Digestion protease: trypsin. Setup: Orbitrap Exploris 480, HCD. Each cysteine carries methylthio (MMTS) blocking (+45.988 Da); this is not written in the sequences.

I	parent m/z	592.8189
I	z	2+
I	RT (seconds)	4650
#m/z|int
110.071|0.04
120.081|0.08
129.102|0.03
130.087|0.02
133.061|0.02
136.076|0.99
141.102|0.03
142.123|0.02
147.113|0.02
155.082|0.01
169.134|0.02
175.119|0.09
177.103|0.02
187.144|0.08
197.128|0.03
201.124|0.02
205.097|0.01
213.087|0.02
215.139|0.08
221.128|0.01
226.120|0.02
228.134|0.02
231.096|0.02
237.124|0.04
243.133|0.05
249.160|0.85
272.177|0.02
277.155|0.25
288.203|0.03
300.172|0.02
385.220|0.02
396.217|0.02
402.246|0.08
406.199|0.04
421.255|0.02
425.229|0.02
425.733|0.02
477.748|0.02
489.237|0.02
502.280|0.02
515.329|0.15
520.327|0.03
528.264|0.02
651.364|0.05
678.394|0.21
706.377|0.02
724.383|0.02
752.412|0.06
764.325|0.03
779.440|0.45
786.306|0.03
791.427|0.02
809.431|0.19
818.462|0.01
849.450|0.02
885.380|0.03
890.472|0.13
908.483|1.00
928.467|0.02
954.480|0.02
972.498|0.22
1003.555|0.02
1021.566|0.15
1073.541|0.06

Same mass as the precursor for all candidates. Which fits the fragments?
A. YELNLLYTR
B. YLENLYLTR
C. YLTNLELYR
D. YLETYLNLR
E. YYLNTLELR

Final answer: D, YLETYLNLR.

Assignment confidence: very strong, 99%
Fragment annotation:
- 908.483: y(7)+
- 136.076: immonium Y
- 249.160: a(2)+
- 779.440: y(6)+
- 277.155: b(2)+
- 678.394: y(5)+
- 1021.566: y(8)+
- 515.329: y(4)+
- 890.472: y(7)-H2O+
- 175.119: y(1)+
- 215.139: internal-LE-CO
- 402.246: y(3)+
- 243.133: internal-LE
- 406.199: b(3)+
- 288.203: y(2)+
- 213.087: internal-ET-H2O
- 385.220: y(3)-NH3+
- 502.280: y(8)-H2O++
- 489.237: b(4)-H2O+
- 228.134: internal-LN
- 231.096: internal-ET
- 1003.555: y(8)-H2O+